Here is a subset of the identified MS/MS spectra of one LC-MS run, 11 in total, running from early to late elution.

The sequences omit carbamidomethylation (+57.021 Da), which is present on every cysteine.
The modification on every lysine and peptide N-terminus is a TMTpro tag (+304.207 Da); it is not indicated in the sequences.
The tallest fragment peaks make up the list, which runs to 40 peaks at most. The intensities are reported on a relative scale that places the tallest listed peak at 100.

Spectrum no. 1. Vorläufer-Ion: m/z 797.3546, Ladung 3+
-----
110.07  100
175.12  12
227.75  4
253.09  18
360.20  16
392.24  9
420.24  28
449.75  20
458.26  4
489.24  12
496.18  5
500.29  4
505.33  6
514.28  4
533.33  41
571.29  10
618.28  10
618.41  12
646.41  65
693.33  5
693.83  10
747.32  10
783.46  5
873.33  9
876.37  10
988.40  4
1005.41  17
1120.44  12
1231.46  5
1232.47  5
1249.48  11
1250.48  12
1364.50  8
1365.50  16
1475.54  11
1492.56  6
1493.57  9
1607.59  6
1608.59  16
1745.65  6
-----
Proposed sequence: DLIHDQDEDEEEEEGQR, 99%
Mods: only the fixed ones
Chemical formula: C90[13C]7H149N25[15N]2O43
Annotation: 110.07 is imm H | 175.12 is y1 | 253.09 is int HD | 360.20 is y3 | 392.24 is b4++ | 420.24 is b1 | 449.75 is b5++ | 489.24 is y4 | 496.18 is int HDQD | 505.33 is a2 | 533.33 is b2 | 571.29 is b7++ | 618.28 is y5 | 618.41 is a3 | 646.41 is b3 | 693.33 is b9++ | 747.32 is y6 | 783.46 is b4 | 876.37 is y7 | 1005.41 is y8 | 1120.44 is y9 | 1231.46 is y10-H2O | 1232.47 is y10-NH3 | 1249.48 is y10 | 1250.48 is y10 isotope | 1364.50 is y11 | 1475.54 is y12-NH3 | 1492.56 is y12 | 1493.57 is y12 isotope | 1607.59 is y13

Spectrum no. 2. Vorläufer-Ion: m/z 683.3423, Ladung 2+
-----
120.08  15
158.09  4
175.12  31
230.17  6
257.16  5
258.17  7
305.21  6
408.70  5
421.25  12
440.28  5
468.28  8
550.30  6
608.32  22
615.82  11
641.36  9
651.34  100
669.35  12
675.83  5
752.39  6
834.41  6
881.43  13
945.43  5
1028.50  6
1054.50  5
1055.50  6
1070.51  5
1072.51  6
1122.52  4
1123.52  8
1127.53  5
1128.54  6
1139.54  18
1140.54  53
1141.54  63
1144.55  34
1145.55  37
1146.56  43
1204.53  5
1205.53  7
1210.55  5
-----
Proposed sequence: YSNM(ox)EFVR, 99%
Mods: oxidation on M4
Chemical formula: C54[13C]7H93N13[15N]2O18S
Annotation: 120.08 is imm F | 158.09 is y1-NH3 | 175.12 is y1 | 257.16 is y2-NH3 | 305.21 is cleaved tag | 421.25 is y3 | 440.28 is a1 | 468.28 is b1 | 550.30 is y4 | 641.36 is a3 | 651.34 is b3-H2O | 669.35 is b3 | 752.39 is b4-CH4SO | 834.41 is y7-CH4SO | 881.43 is b5-CH4SO | 945.43 is b5 | 1028.50 is b6-CH4SO

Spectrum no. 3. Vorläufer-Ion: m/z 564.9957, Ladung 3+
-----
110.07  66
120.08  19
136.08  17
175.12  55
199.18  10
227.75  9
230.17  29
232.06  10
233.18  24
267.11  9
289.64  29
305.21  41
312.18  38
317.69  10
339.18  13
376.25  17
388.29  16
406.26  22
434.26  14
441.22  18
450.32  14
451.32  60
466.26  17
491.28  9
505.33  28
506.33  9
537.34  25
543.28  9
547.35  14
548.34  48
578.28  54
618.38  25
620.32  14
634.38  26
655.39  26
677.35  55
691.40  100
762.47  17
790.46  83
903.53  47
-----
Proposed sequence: TVEGVLIVHEHR, 99%
Mods: only the fixed ones
Chemical formula: C69[13C]7H126N20[15N]2O21
Annotation: 110.07 is imm H | 175.12 is y1 | 267.11 is int HE | 289.64 is y4++ | 305.21 is cleaved tag | 312.18 is y2 | 339.18 is y5++ | 406.26 is b1 | 441.22 is y3 | 505.33 is b2 | 578.28 is y4 | 634.38 is b3 | 677.35 is y5 | 691.40 is b4 | 762.47 is a5 | 790.46 is b5

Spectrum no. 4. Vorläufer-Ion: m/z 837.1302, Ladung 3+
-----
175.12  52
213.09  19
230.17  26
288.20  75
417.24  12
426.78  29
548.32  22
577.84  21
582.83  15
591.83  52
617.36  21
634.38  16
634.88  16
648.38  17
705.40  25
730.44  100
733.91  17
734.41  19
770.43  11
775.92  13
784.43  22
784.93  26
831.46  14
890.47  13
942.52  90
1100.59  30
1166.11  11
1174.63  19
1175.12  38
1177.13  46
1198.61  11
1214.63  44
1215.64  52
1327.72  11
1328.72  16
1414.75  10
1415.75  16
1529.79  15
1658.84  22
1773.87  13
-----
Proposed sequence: KDENSINGTPDITVEIR, 99%
Mods: only the fixed ones
Chemical formula: C95[13C]14H183N25[15N]4O37
Annotation: 175.12 is y1 | 213.09 is int PD | 288.20 is y2 | 417.24 is y3 | 426.78 is b2++ | 548.32 is b4++ | 582.83 is b5-H2O++ | 591.83 is b5++ | 617.36 is y5 | 648.38 is b6++ | 705.40 is b7++ | 730.44 is y6 | 733.91 is b8++ | 734.41 is b8++ isotope | 775.92 is b9-NH3++ | 784.43 is b9++ | 784.93 is b9++ isotope | 831.46 is parent-NH3+++ | 890.47 is b11++ | 942.52 is y8 | 1100.59 is y10 | 1214.63 is y11 | 1215.64 is y11 isotope | 1327.72 is y12 | 1328.72 is y12 isotope | 1414.75 is y13 | 1415.75 is y13 isotope

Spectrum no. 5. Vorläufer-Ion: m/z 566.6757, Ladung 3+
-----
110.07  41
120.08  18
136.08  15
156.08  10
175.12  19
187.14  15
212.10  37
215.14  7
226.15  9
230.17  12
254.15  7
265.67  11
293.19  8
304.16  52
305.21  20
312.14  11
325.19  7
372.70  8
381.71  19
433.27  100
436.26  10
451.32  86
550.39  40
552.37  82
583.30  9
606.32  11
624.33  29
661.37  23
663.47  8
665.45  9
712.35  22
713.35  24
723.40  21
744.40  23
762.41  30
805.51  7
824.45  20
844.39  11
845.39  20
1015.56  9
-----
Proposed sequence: QPMTLGTITK, 99%
Mods: only the fixed ones
Chemical formula: C63[13C]14H134N14[15N]4O21S
Annotation: 187.14 is int TL-CO | 215.14 is int TL | 305.21 is cleaved tag | 433.27 is b1 | 451.32 is y1 | 552.37 is y2 | 661.37 is b3 | 665.45 is y3 | 744.40 is b4-H2O | 762.41 is b4 | 805.51 is y5-H2O | 1015.56 is b7-H2O

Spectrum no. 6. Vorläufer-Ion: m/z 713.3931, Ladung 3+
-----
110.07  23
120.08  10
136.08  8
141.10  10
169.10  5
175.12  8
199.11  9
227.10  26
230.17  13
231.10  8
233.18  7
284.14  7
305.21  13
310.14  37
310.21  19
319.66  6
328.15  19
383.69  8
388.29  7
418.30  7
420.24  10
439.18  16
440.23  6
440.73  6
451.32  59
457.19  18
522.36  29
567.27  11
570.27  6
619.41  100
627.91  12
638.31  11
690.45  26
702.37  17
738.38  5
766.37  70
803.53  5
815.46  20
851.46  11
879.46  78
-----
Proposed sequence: DM(ox)AQLPETEIAPAK, 99%
Mods: oxidation on M2
Chemical formula: C81[13C]14H158N18[15N]4O30S
Annotation: 141.10 is int AP-CO | 169.10 is int AP | 199.11 is int PE-CO | 227.10 is int PE | 231.10 is int ET | 305.21 is cleaved tag | 310.14 is int PET-H2O | 310.21 is y3++ | 328.15 is int PET | 420.24 is b1 | 451.32 is y1 | 457.19 is int PETE | 522.36 is y2 | 567.27 is b2 | 570.27 is int PETEI | 619.41 is y3 | 638.31 is b3 | 690.45 is y4 | 702.37 is b4-CH4SO | 738.38 is a4 | 766.37 is b4 | 803.53 is y5 | 815.46 is b5-CH4SO | 851.46 is y13-NH3++ | 879.46 is b5

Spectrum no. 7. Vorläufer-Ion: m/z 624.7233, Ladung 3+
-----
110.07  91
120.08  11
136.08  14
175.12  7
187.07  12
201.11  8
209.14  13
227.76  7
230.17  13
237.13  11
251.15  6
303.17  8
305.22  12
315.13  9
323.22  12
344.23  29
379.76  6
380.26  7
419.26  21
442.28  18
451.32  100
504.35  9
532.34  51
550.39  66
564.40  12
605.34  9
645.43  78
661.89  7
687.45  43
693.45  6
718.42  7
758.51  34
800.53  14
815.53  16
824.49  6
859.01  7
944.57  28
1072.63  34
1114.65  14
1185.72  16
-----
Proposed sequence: NILIGEQLHVK, 99%
Mods: only the fixed ones
Chemical formula: C73[13C]14H148N18[15N]4O22
Annotation: 110.07 is imm H | 187.07 is int GE | 209.14 is int HV-CO | 237.13 is int HV | 251.15 is int LH | 305.22 is cleaved tag | 315.13 is int GEQ | 344.23 is y3++ | 419.26 is b1 | 451.32 is y1 | 504.35 is a2 | 532.34 is b2 | 550.39 is y2 | 645.43 is b3 | 661.89 is b9++ | 687.45 is y3 | 758.51 is b4 | 800.53 is y4 | 815.53 is b5 | 944.57 is b6 | 1072.63 is b7 | 1114.65 is y7 | 1185.72 is b8

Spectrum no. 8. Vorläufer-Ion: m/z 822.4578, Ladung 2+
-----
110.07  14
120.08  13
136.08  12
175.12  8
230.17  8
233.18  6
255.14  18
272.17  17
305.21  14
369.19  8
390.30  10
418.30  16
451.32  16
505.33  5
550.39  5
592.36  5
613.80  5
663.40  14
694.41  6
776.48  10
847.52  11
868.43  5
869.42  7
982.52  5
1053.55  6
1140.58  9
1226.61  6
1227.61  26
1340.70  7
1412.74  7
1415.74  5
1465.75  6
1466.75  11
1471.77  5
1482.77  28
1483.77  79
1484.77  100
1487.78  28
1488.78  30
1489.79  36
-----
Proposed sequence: LSSAIAFTYNPR, 99%
Mods: only the fixed ones
Chemical formula: C69[13C]7H119N17[15N]2O21
Annotation: 120.08 is imm F | 136.08 is imm Y | 175.12 is y1 | 255.14 is y2-NH3 | 272.17 is y2 | 305.21 is cleaved tag | 369.19 is y3-NH3 | 390.30 is a1 | 418.30 is b1 | 505.33 is b2 | 592.36 is b3 | 613.80 is y11++ | 663.40 is b4 | 776.48 is b5 | 847.52 is b6 | 868.43 is y7 | 1226.61 is y11

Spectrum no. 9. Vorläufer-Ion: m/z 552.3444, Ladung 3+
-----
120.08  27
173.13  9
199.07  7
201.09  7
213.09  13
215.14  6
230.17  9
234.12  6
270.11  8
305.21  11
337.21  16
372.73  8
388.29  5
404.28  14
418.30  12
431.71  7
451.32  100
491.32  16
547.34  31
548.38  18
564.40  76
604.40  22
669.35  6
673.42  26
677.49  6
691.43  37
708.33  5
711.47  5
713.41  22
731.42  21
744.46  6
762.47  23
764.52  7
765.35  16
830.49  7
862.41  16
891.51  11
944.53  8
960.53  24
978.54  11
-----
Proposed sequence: VSLSAESLLK, 99%
Mods: only the fixed ones
Chemical formula: C62[13C]14H133N13[15N]4O22
Annotation: 201.09 is int AE | 305.21 is cleaved tag | 404.28 is b1 | 451.32 is y1 | 491.32 is b2 | 564.40 is y2 | 604.40 is b3 | 673.42 is b4-H2O | 677.49 is y3 | 691.43 is b4 | 744.46 is b5-H2O | 762.47 is b5 | 764.52 is y4 | 891.51 is b6 | 960.53 is b7-H2O | 978.54 is b7
Apparently also in the isolation window: IEPSVNFLK (3+), giving 547.34 is b2 | 711.47 is y3 | 731.42 is b4 | 830.49 is b5 | 944.53 is b6

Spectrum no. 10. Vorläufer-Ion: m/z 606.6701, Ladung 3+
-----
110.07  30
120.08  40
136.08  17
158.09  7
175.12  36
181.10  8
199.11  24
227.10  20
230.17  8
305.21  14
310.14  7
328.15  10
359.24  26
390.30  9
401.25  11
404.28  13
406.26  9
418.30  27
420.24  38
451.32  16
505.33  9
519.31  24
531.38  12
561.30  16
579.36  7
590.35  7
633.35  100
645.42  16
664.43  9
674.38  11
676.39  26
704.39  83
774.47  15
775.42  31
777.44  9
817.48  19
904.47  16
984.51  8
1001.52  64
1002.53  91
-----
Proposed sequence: DVNALPETLSDALR, 99%
Mods: only the fixed ones
Chemical formula: C72[13C]7H133N19[15N]2O27
Annotation: 158.09 is y1-NH3 | 175.12 is y1 | 199.11 is int PE-CO | 227.10 is int PE | 305.21 is cleaved tag | 310.14 is int PET-H2O | 328.15 is int PET | 359.24 is y3 | 420.24 is b1 | 519.31 is b2 | 561.30 is y5 | 633.35 is b3 | 674.38 is y6 | 676.39 is a4 | 704.39 is b4 | 775.42 is y7 | 817.48 is b5 | 904.47 is y8 | 984.51 is y9-NH3 | 1001.52 is y9

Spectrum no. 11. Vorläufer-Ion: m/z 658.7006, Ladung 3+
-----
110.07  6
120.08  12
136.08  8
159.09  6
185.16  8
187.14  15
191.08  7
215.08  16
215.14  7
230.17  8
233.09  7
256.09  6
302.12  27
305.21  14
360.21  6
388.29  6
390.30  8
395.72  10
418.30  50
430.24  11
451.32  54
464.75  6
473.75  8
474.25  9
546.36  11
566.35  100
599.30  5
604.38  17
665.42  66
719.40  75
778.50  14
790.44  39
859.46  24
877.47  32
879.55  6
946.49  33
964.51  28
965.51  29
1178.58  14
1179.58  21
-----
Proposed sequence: IWDASSMTLVDK, 99%
Mods: only the fixed ones
Chemical formula: C76[13C]14H146N16[15N]4O26S
Annotation: 159.09 is imm W | 187.14 is int TL-CO | 215.08 is int MT-H2O | 215.14 is int TL | 233.09 is int MT | 302.12 is int WD | 305.21 is cleaved tag | 390.30 is a1 | 418.30 is b1 | 451.32 is y1 | 566.35 is y2 | 604.38 is b2 | 665.42 is y3 | 719.40 is b3 | 778.50 is y4 | 790.44 is b4 | 859.46 is b5-H2O | 877.47 is b5 | 879.55 is y5 | 946.49 is b6-H2O | 964.51 is b6 | 965.51 is b6 isotope | 1178.58 is b8-H2O

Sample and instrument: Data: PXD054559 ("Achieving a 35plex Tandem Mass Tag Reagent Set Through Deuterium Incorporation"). The biological material was derived from Homo sapiens. Sample details: material: cells. Proteolysis: trypsin. Method used for fragmentation: HCD.